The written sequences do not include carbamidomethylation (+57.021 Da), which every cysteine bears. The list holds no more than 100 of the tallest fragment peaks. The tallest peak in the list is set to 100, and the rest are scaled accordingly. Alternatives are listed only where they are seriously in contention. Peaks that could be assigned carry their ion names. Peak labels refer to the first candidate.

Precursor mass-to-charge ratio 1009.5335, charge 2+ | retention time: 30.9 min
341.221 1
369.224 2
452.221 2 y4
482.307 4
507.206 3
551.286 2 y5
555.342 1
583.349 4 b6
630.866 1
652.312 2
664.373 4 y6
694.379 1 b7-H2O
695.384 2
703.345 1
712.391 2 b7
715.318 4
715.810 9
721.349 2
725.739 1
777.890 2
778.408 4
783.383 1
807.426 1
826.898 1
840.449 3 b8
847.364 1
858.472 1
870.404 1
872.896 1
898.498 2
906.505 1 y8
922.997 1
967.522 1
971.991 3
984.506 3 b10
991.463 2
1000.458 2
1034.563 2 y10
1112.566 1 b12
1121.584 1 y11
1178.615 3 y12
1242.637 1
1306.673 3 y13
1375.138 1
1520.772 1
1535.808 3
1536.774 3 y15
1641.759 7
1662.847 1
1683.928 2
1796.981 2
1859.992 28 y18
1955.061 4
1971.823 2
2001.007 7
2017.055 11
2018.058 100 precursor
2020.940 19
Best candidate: SAPLLTEQGSGAEILVTGM[Oxidation]K (99%)
Formula: C86H148N22O31S | Precursor error: +6.1 ppm | Intensity explained: 58% | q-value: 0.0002 | Source protein: ATP synthase subunit beta (AM587_10013144, W2GK80) | Protein positions: 137-156 | Protein's organism: Phytophthora nicotianae | Termini: one end was not made by the enzyme | Order not shown by the fragments: S1-A2, P3-L5, G11-A12, E13-I14, T17-K20

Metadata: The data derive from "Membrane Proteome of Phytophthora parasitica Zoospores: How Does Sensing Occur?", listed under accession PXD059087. The sample material stems from Phytophthora nicotianae. The study asks which membrane proteins of Phytophthora parasitica zoospores could mediate environmental sensing, and whether they are polarized between flagella and cell body. Flagella and cell bodies were separated by vortexing, enriched for membrane proteins, gel-fractionated into bands and analysed by label-free LC-MS/MS in four biological replicates per fraction. Sample conditions: material: zoospore flagella membrane fraction; time: zoospore stage; medium: V8 liquid medium, then 2% water agar for 7 days, zoospores released in water; extract: membrane-enriched (Mem-PER), SDS-PAGE gel band in-gel tryptic digest. Cleaved with trypsin. Mass spectrometer: timsTOF Pro.